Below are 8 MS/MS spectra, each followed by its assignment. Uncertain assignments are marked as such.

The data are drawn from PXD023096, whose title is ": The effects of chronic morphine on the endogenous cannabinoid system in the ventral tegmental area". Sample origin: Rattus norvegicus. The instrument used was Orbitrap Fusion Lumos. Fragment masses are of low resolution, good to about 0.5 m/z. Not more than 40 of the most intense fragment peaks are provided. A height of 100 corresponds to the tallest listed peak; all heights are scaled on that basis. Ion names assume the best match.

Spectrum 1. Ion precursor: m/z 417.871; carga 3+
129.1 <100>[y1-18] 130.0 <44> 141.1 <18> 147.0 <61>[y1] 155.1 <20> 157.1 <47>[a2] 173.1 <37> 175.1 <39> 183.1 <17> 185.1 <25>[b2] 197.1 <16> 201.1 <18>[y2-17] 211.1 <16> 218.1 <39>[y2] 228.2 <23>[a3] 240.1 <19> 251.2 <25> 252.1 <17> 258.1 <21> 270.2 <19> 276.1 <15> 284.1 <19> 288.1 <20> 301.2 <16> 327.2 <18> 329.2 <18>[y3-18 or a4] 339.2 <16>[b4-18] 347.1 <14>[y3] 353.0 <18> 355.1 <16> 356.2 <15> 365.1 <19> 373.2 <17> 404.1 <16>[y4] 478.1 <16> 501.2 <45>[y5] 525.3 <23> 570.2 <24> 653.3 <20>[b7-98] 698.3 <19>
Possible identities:
1. SPATVKS(+79.97)PGEAK (0.45)
2. S(+79.97)PATVKSPGEAK (0.40)
3. SPAT(+79.97)VKSPGEAK (0.15)
The doubt is over which residue is modified.
Measured neutral mass: 1250.591 Da

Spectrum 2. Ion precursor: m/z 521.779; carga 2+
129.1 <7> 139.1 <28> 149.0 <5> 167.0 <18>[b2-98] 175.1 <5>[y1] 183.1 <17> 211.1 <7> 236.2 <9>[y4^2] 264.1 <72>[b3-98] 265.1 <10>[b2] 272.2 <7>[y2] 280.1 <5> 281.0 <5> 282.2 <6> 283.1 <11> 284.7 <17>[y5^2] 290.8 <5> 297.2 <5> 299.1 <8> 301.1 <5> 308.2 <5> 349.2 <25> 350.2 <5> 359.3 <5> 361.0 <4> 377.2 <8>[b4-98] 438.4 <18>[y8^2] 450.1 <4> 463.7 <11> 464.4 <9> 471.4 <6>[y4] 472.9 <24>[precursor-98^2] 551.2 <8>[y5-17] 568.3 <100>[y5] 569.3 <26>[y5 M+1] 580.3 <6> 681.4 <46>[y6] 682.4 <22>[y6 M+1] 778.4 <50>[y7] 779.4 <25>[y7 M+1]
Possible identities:
1. S(+79.97)PPIPAKPR (0.99)
Chemical formula: C44H76N13O14P
Measured neutral mass: 1041.543 Da

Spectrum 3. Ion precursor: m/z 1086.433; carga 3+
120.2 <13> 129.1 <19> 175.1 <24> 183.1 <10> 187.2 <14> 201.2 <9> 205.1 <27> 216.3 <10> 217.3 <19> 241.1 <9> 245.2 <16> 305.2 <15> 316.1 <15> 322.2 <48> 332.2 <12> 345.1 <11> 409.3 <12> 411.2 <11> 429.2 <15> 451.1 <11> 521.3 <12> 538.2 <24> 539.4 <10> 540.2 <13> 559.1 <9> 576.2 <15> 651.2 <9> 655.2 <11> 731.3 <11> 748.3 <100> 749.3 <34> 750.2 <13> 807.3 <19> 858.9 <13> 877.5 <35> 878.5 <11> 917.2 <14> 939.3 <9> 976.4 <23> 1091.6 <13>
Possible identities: unknown
Measured neutral mass: 3256.277 Da

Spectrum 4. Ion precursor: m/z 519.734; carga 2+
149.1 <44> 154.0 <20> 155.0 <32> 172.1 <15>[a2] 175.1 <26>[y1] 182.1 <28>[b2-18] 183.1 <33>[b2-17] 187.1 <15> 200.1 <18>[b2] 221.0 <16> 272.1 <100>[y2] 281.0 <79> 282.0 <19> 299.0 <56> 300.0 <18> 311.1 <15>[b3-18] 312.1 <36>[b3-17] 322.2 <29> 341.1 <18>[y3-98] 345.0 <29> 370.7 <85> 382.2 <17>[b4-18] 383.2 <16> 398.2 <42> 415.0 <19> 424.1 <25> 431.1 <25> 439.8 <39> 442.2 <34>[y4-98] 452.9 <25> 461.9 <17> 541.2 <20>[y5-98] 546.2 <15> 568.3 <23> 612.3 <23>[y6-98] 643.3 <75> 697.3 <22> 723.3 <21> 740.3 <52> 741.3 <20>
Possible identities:
1. QAEAVTS(+79.97)PR (0.75)
2. QAEAVT(+79.97)SPR (0.20)
The doubt is over which residue is modified.
Measured neutral mass: 1037.453 Da

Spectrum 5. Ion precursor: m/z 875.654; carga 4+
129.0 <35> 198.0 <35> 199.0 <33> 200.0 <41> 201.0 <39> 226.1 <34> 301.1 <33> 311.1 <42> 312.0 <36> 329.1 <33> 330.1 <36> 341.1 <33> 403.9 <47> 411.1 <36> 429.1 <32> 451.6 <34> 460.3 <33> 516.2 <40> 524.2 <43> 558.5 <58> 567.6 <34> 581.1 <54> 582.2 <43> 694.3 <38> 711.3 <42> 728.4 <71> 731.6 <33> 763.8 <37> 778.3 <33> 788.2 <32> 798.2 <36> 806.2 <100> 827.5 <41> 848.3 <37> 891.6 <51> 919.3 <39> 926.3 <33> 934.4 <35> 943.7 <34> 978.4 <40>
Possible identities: no confident match
Measured neutral mass: 3498.587 Da

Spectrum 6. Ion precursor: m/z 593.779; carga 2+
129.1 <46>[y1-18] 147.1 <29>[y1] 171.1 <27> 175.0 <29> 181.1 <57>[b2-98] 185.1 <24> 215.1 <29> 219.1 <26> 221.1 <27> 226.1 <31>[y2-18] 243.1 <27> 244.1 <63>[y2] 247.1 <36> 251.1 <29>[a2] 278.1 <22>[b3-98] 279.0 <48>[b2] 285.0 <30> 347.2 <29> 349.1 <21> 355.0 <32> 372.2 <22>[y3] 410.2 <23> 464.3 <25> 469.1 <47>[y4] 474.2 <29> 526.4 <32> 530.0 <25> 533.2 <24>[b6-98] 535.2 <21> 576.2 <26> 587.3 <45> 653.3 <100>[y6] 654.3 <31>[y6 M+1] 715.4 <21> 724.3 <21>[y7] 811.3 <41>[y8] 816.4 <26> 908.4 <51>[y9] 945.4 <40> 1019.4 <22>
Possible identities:
1. PT(+79.97)PSAPSPQPK (0.99)
Chemical formula: C49H80N13O19P
Measured neutral mass: 1185.543 Da

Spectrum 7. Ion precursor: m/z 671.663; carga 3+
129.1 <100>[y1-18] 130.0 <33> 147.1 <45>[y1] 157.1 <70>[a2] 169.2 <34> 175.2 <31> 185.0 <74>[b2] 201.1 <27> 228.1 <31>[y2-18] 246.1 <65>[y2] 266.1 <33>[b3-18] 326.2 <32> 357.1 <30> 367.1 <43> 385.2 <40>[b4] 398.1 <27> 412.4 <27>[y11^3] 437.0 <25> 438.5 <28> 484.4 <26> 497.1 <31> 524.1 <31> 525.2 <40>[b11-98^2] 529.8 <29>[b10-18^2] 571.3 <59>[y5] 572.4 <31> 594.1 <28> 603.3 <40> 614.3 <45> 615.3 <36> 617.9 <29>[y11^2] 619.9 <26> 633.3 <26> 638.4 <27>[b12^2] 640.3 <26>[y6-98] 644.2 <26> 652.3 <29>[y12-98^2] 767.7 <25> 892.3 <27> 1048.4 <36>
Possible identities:
1. SPVTVKS(+79.97)PAEAKS(+79.97)PVEVK (0.95)
Chemical formula: C82H143N21O33P2
Measured neutral mass: 2011.967 Da

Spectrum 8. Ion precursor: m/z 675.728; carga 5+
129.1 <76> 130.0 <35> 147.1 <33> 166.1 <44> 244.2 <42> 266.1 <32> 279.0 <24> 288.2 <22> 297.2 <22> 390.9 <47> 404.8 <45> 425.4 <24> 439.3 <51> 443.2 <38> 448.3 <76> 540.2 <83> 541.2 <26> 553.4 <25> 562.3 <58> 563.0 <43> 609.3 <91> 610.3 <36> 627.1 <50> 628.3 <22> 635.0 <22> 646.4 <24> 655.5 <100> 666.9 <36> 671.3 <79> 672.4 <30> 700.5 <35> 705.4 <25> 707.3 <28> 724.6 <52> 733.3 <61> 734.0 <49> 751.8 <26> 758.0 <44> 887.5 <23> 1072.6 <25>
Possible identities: none found
Measured neutral mass: 3373.604 Da